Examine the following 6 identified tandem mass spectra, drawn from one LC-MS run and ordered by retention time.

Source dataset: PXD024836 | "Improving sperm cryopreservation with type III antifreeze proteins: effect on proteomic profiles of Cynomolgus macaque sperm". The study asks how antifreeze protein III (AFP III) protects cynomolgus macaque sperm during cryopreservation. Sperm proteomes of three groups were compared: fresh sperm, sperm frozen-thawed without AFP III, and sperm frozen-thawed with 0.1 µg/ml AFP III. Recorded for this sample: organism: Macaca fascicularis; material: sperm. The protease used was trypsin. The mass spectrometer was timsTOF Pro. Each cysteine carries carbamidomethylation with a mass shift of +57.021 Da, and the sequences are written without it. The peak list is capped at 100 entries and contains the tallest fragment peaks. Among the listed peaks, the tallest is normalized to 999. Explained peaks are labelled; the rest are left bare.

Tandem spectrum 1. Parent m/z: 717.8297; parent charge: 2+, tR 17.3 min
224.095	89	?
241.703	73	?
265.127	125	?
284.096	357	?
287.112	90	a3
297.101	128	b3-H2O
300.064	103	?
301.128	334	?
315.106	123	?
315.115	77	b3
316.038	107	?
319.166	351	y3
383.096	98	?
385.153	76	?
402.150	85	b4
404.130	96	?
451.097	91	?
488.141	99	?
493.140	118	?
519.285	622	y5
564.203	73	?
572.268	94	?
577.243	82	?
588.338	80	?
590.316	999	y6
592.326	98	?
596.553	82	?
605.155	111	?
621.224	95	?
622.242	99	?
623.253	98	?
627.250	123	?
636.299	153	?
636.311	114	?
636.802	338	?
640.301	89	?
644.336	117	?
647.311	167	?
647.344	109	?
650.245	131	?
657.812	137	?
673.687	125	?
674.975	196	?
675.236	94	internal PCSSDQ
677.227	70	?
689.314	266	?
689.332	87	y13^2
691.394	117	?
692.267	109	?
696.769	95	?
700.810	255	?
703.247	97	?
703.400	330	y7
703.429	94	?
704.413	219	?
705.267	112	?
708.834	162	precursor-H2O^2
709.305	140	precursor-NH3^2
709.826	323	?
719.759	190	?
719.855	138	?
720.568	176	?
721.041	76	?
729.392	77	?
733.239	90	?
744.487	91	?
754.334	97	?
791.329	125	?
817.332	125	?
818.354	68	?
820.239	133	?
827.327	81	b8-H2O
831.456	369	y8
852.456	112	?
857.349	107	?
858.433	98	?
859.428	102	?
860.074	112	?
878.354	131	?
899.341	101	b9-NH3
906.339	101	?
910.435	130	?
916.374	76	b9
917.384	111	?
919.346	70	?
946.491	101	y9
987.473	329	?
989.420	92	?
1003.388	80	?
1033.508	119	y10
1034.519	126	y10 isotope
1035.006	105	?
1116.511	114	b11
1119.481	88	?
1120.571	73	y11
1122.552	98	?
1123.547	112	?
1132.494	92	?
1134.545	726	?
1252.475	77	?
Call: GPCSSDQIASLGSR (prob. 99%)

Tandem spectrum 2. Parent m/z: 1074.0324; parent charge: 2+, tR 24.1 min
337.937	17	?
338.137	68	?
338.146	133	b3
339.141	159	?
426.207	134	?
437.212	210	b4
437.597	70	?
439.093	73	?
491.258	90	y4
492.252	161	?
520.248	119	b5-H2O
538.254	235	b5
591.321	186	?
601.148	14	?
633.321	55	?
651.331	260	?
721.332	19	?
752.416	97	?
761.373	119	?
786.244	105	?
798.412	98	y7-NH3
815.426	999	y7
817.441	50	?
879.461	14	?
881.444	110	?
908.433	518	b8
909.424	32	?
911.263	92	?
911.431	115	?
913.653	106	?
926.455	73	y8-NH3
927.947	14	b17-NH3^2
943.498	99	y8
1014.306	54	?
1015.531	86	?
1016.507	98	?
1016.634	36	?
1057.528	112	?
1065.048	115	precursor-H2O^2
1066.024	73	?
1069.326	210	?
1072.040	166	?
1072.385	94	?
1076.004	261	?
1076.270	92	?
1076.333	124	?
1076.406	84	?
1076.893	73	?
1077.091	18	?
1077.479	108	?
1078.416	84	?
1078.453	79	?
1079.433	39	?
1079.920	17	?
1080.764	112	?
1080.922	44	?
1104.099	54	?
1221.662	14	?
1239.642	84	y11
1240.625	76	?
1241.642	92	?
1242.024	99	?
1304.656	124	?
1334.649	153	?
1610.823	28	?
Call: (ac)-SHAVTIQEPQAQPQVSQTR (prob. 90%)

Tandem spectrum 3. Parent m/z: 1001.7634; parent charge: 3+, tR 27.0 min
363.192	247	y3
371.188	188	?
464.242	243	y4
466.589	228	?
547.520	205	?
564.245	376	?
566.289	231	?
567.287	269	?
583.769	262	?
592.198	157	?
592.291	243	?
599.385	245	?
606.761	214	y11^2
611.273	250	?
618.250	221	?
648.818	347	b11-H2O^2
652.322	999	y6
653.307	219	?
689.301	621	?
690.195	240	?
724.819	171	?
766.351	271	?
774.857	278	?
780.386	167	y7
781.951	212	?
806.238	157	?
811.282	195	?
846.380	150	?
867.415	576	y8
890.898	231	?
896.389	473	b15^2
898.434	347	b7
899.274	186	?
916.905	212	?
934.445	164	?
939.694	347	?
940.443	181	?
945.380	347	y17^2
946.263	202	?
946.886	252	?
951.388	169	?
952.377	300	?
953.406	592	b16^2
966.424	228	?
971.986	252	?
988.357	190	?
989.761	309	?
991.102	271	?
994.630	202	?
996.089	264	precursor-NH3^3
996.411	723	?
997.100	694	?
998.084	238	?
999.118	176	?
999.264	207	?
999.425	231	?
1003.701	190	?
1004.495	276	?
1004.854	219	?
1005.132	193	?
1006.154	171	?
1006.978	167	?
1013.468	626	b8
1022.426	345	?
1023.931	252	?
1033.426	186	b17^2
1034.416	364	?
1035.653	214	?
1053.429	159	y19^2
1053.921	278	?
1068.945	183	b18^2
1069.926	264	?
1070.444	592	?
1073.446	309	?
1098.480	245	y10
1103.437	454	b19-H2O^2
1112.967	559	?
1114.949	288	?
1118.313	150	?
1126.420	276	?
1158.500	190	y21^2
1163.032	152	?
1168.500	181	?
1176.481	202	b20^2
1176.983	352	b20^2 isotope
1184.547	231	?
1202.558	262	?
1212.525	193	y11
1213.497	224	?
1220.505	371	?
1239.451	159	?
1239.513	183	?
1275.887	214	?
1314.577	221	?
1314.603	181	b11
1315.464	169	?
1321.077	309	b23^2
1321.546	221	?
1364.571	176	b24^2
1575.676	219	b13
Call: LREECPLDTSLCTDTNCASQSTTSTR (prob. 90%)

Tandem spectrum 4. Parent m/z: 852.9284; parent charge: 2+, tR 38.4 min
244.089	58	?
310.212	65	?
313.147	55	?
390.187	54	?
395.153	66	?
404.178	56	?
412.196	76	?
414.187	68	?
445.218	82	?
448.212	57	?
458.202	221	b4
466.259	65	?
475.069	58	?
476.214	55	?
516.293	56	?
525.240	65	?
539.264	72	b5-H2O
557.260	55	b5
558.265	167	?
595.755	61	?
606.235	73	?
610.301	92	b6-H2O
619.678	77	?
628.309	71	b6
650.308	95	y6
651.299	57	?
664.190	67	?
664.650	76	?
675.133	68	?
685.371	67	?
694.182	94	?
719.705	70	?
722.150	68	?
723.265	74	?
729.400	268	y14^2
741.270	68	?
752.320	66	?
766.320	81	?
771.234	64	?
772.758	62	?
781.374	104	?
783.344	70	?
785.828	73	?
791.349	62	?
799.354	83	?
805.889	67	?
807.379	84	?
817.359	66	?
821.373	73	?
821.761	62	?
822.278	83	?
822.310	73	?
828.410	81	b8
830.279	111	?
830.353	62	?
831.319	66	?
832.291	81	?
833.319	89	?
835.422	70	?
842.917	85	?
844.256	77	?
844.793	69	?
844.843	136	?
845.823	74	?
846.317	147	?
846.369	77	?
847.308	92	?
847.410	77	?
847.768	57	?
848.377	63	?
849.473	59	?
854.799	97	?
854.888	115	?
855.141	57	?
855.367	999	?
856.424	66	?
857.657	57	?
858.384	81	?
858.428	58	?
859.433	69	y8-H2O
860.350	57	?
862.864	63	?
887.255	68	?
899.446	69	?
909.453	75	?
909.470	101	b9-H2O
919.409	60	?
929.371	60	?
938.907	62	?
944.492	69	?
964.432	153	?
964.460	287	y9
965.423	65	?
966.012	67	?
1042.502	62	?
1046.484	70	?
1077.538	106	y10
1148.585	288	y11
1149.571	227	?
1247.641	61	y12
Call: SCPLVALSVQSTAESR (prob. 90%)

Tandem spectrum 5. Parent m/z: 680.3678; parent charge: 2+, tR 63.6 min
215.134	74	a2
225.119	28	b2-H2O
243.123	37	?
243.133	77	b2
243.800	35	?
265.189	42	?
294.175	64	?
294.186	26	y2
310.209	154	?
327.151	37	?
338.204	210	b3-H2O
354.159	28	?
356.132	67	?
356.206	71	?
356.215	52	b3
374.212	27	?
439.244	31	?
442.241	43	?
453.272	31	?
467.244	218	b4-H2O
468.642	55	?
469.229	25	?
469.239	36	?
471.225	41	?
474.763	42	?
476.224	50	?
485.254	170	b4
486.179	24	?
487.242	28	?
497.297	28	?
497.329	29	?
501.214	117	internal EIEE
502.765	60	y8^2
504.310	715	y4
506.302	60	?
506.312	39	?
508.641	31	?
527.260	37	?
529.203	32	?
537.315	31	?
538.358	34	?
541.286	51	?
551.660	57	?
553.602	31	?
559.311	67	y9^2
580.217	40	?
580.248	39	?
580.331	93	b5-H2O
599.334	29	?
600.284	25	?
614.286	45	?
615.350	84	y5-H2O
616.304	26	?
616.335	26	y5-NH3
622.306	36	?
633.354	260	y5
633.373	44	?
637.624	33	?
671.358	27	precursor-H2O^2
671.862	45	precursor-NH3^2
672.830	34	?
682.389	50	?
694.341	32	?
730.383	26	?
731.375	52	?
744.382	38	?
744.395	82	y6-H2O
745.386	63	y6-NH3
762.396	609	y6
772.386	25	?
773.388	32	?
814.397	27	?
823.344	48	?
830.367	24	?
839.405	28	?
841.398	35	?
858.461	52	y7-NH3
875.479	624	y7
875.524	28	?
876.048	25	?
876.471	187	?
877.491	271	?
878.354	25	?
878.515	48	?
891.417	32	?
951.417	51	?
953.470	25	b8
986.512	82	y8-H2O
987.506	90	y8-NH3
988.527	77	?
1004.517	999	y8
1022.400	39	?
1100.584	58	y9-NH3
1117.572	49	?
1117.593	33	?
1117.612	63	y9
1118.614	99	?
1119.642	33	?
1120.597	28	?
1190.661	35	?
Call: ELLEIEEPLFK (prob. 99%)

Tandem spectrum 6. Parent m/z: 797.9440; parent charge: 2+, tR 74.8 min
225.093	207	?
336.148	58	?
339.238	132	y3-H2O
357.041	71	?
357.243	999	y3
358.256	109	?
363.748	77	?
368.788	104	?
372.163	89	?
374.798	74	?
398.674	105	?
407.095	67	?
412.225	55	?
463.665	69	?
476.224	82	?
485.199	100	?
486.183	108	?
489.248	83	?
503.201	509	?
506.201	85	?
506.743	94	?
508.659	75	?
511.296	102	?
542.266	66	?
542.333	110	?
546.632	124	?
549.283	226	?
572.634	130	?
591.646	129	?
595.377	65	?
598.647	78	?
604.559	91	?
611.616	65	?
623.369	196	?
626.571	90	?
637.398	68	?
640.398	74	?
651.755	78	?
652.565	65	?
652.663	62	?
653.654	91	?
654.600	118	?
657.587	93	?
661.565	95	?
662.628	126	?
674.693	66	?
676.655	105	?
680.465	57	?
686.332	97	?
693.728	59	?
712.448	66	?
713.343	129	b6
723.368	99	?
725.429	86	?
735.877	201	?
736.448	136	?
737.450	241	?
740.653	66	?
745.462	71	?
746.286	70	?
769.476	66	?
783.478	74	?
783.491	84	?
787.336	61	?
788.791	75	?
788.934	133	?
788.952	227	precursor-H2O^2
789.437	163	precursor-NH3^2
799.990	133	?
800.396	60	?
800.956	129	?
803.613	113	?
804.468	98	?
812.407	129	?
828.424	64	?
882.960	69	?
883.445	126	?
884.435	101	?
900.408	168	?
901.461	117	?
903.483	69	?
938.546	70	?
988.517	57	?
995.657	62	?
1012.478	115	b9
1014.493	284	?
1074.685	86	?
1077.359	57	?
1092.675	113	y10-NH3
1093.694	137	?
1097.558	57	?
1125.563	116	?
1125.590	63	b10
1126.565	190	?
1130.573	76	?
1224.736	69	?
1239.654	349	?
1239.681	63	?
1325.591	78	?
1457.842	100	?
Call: NELELNEVALLPLK (prob. 90%)